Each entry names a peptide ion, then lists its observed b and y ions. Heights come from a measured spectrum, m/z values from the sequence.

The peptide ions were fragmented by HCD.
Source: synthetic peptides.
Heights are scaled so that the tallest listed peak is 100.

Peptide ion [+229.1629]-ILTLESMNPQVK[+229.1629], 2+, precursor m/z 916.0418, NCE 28
343.254	55	b1
376.276	76	y1
456.338	48	b2
475.344	24	y2
557.386	32	b3
603.403	3	y3
670.470	30	b4
700.456	100	y4
799.513	52	b5
814.498	42	y5
886.545	26	b6
945.539	15	y6
1017.585	21	b7
1032.571	39	y7
1131.628	61	b8
1161.614	30	y8
1274.698	15	y9
1356.740	11	b10
1375.745	20	y10
1455.808	15	b11
1488.829	20	y11

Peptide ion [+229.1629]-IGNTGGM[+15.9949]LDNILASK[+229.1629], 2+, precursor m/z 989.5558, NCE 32
343.254	60	b1
376.276	60	y1
463.308	80	y2
514.319	40	b3
534.345	100	y3
615.366	40	b4
647.429	60	y4
874.556	100	y6
1104.556	40	b9

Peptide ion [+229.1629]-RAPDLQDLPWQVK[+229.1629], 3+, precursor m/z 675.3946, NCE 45
193.639	5	b1 2+
229.158	3	b2 2+
277.684	3	b3 2+
335.198	95	b4 2+
376.276	65	y1
386.271	20	b1
391.740	8	b5 2+
455.769	30	b6 2+
457.308	6	b2
475.344	49	y2
513.282	100	b7 2+
554.361	2	b3
569.825	5	b8 2+
603.403	33	y3
618.351	3	b9 2+
669.388	45	b4
782.472	9	b5
789.482	15	y4
886.535	10	y5
910.531	7	b6
1025.558	46	b7
1138.642	2	b8

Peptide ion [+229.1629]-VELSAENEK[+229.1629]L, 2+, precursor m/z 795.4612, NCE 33
329.239	67	b1
458.281	90	b2
489.360	58	y2
571.365	49	b3
618.402	17	y3
658.397	34	b4
729.434	27	b5
729.914	100	b9 2+
732.445	38	y4
858.477	32	b6
861.488	24	y5
932.525	29	y6
972.520	19	b7
1019.557	53	y7
1101.562	31	b8
1132.641	41	y8
1261.684	48	y9

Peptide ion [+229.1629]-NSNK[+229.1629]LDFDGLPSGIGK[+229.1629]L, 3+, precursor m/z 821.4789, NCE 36
344.213	11	b1
431.245	6	b2
450.789	7	y7 2+
451.777	12	b4 2+
489.360	8	y2
508.319	11	b5 2+
546.381	51	y3
565.832	100	b6 2+
639.366	9	b7 2+
659.465	6	y4
696.880	84	b8 2+
716.487	27	y5
725.391	83	b9 2+
781.933	40	b10 2+
803.519	22	y6
900.572	97	y7
1070.677	23	y9
1130.657	7	b6
1332.772	5	y11
1392.752	6	b8
1449.774	8	b9
1562.858	7	b10

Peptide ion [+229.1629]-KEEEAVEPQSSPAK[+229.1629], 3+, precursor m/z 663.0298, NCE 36
272.686	14	y3 2+
308.679	2	b3 2+
373.200	9	b4 2+
376.276	29	y1
408.719	10	b5 2+
423.748	1	y6 2+
447.313	10	y2
458.253	4	b6 2+
472.274	27	y7 2+
487.308	19	b2
522.774	2	b7 2+
544.366	100	y3
616.350	15	b3
631.398	18	y4
718.430	53	y5
745.393	24	b4
816.430	59	b5
846.488	8	y6
915.498	39	b6
943.541	52	y7
1044.541	77	b7
1072.584	4	y8

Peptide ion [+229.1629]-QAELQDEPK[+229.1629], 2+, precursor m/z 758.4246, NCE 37
358.229	39	b1
376.276	42	y1
429.266	22	b2
473.328	100	y2
558.308	52	b3
602.371	46	y3
671.393	19	b4
717.398	29	y4
799.451	24	b5
914.478	85	b6
1043.521	38	b7
1158.620	35	y8

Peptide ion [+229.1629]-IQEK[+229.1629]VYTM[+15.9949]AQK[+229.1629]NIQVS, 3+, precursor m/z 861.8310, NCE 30
333.177	17	y3
343.254	50	b1
479.310	50	b4 2+
528.845	83	b5 2+
600.355	17	b3
610.376	100	b6 2+
660.900	67	b7 2+
734.418	33	b8 2+
769.936	17	b9 2+
917.562	33	y6
1045.620	17	y7
1116.657	17	y8
1126.158	17	b13 2+

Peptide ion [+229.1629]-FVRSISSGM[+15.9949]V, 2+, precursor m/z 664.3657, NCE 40
118.086	44	y1
265.122	19	y2
377.239	62	b1
416.766	19	b5 2+
460.282	25	b6 2+
476.307	50	b2
503.798	25	b7 2+
532.309	100	b8 2+
605.826	19	b9 2+
1063.610	25	b8